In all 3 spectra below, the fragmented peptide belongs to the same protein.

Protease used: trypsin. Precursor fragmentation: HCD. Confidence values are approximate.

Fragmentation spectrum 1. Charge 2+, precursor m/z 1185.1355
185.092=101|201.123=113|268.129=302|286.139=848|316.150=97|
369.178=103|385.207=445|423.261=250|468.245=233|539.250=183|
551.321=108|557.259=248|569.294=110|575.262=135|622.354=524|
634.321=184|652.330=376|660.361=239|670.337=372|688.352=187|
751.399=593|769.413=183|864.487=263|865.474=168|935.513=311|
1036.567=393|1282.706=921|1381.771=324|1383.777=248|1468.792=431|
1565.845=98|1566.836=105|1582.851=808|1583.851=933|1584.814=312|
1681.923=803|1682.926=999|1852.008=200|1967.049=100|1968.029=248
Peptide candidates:
- TTTVDGIVNSVVFTALEAQYIK (confident)
Labelled peaks: 423.261 = y3 | 551.321 = y4 | 622.354 = y5 | 751.399 = y6 | 864.487 = y7 | 935.513 = y8 | 1036.567 = y9 | 1282.706 = y11 | 1381.771 = y12 | 1468.792 = y13 | 1582.851 = y14 | 1681.923 = y15 | 1852.008 = y17 | 1967.049 = y18 | 575.262 = b6 | 688.352 = b7 | 1565.845 = y14-NH3 | 185.092 = b2-H2O | 286.139 = b3-H2O | 385.207 = b4-H2O | 557.259 = b6-H2O | 670.337 = b7-H2O | 769.413 = b8-H2O | 660.361 = a7 | 201.123 = int TV | 316.150 = int TVD | 1566.836 = y14-NH3 isotope | 1583.851 = y14 isotope | 1682.926 = y15 isotope

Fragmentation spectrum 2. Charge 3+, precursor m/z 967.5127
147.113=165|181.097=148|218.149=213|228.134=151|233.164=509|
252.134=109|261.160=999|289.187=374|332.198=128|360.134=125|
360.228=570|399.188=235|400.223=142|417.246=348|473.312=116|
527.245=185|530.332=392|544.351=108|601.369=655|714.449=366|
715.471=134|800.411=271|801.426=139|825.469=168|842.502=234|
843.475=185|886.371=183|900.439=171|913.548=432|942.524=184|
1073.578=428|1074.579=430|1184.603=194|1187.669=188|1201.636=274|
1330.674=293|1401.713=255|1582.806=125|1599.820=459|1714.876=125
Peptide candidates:
- FLVLADTTVNLNPTAEQC[Carbamidomethyl]AQIALQAAK (confident)
Labelled peaks: 147.113 = y1 | 218.149 = y2 | 289.187 = y3 | 417.246 = y4 | 530.332 = y5 | 601.369 = y6 | 714.449 = y7 | 842.502 = y8 | 913.548 = y9 | 1073.578 = y10 | 1201.636 = y11 | 1330.674 = y12 | 1401.713 = y13 | 1599.820 = y15 | 800.411 = y15 2+ | 261.160 = b2 | 360.228 = b3 | 473.312 = b4 | 544.351 = b5 | 1074.579 = b10 | 1187.669 = b11 | 400.223 = y4-NH3 | 1184.603 = y11-NH3 | 942.524 = b9-H2O | 233.164 = a2 | 228.134 = int NL | 360.134 = int QC[Carbamidomethyl]A | 399.188 = int PTAE | 527.245 = int PTAEQ

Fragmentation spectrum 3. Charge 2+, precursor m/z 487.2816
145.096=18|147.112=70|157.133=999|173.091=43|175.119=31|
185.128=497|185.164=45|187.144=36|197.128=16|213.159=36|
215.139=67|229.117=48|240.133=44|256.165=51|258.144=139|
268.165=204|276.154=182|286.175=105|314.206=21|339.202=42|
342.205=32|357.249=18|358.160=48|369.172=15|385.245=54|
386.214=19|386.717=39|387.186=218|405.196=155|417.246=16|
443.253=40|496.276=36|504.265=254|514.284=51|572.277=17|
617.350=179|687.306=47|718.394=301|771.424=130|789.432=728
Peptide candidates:
- ALATLVEEK (confident)
Labelled peaks: 147.112 = y1 | 276.154 = y2 | 405.196 = y3 | 504.265 = y4 | 617.350 = y5 | 718.394 = y6 | 789.432 = y7 | 185.128 = b2 | 256.165 = b3 | 258.144 = y2-H2O | 387.186 = y3-H2O | 771.424 = y7-H2O | 386.214 = y7-H2O 2+ | 443.253 = y8-NH3 2+ | 339.202 = b4-H2O | 157.133 = a2 | 145.096 = int AT-CO | 173.091 = int AT | 185.164 = int LV-CO | 187.144 = int TL-CO | 197.128 = int TL-H2O | 213.159 = int LV | 215.139 = int TL | 229.117 = int VE | 268.165 = int LAT-H2O | 286.175 = int LAT | 314.206 = int TLV | 358.160 = int VEE | 385.245 = int ATLV

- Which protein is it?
  Malate dehydrogenase (mdh, Q6MM15, Bdellovibrio bacteriovorus).

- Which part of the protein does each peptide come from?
  ALATLVEEK (354-362), FLVLADTTVNLNPTAEQCAQIALQAAK (484-510), TTTVDGIVNSVVFTALEAQYIK (627-648).

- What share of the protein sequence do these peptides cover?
  58/657 residues (9%).